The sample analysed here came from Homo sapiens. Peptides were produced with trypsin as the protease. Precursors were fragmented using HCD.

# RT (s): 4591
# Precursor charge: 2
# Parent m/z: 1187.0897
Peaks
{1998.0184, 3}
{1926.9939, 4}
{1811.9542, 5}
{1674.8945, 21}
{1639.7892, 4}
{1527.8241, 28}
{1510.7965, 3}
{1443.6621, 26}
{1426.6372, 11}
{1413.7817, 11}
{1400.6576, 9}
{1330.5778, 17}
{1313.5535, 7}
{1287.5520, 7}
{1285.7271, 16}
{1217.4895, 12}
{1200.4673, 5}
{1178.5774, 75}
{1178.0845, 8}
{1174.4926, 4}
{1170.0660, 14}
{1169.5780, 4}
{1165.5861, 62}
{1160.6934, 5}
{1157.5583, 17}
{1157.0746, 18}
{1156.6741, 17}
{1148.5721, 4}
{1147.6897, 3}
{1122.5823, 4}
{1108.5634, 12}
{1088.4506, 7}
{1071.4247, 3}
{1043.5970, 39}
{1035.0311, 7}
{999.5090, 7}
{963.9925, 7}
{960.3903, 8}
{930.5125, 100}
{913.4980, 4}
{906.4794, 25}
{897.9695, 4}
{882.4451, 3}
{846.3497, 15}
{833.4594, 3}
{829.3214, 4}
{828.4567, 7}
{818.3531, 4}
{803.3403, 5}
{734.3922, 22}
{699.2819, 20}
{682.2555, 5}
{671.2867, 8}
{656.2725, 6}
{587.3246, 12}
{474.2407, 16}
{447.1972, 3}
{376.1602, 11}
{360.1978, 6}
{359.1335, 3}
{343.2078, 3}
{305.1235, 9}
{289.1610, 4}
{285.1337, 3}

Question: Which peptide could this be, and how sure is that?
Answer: (carb)-NFAADHFNQEILPVFLNANR (0.99)

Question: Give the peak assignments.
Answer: 285.1337 -> int. HF, 289.1610 -> y2, 305.1235 -> b2, 359.1335 -> b3-NH3, 360.1978 -> y3, 376.1602 -> b3, 447.1972 -> b4, 474.2407 -> y4, 587.3246 -> y5, 671.2867 -> a6, 682.2555 -> b6-NH3, 699.2819 -> b6, 734.3922 -> y6, 818.3531 -> a7, 829.3214 -> b7-NH3, 833.4594 -> y7, 846.3497 -> b7, 897.9695 -> y15-NH3++, 906.4794 -> y15++, 930.5125 -> y8, 960.3903 -> b8, 963.9925 -> y16++, 999.5090 -> y17++, 1035.0311 -> y18++, 1043.5970 -> y9, 1071.4247 -> b9-NH3, 1088.4506 -> b9, 1108.5634 -> y19++, 1156.6741 -> y10, 1178.0845 -> precursor-H2O++, 1178.5774 -> precursor-NH3++, 1200.4673 -> b10-NH3, 1217.4895 -> b10, 1285.7271 -> y11, 1313.5535 -> b11-NH3, 1330.5778 -> b11, 1413.7817 -> y12, 1426.6372 -> b12-NH3, 1443.6621 -> b12, 1510.7965 -> y13-NH3, 1527.8241 -> y13, 1639.7892 -> b14, 1674.8945 -> y14, 1811.9542 -> y15, 1926.9939 -> y16, 1998.0184 -> y17

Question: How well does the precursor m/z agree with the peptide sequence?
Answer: The mass error is -0.6 ppm, as the calculated m/z is 1187.0904.

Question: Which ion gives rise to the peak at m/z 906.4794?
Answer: m/z 906.4794 is due to y15++, that is, the last 15 residues (HFNQEILPVFLNANR), charge 2+.

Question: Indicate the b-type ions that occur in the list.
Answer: b2, b3, b4, b6, b7, b8, b9, b10, b11, b12 and b14.